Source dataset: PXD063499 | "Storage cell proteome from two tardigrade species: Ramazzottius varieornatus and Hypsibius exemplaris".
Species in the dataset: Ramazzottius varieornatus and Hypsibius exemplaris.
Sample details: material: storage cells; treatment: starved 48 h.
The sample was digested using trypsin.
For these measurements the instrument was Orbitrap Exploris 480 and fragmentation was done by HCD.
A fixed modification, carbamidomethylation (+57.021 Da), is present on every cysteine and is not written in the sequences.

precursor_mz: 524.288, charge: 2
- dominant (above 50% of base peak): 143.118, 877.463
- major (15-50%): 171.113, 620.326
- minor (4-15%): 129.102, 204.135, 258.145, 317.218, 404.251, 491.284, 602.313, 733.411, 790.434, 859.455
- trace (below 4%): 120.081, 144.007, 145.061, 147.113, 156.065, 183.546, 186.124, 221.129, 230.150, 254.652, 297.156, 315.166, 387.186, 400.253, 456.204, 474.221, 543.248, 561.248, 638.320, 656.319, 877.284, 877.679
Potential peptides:
1. AVSGIESSLGK - 99%
Theoretical neutral mass: 1046.5608 Da; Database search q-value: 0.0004; Organism: Hypsibius exemplaris; Neutral mass: 1046.561 Da
Marked peaks:
m/z 147.113: y1
m/z 204.135: y2
m/z 317.218: y3
m/z 404.251: y4
m/z 491.284: y5
m/z 620.326: y6
m/z 733.411: y7
m/z 790.434: y8
m/z 877.463: y9
m/z 171.113: b2
m/z 258.145: b3
m/z 315.166: b4
m/z 129.102: y1-H2O
m/z 186.124: y2-H2O
m/z 602.313: y6-H2O
m/z 859.455: y9-H2O
m/z 297.156: b4-H2O
m/z 143.118: a2
m/z 230.150: a3
m/z 145.061: int(SG)
m/z 387.186: int(SGIE)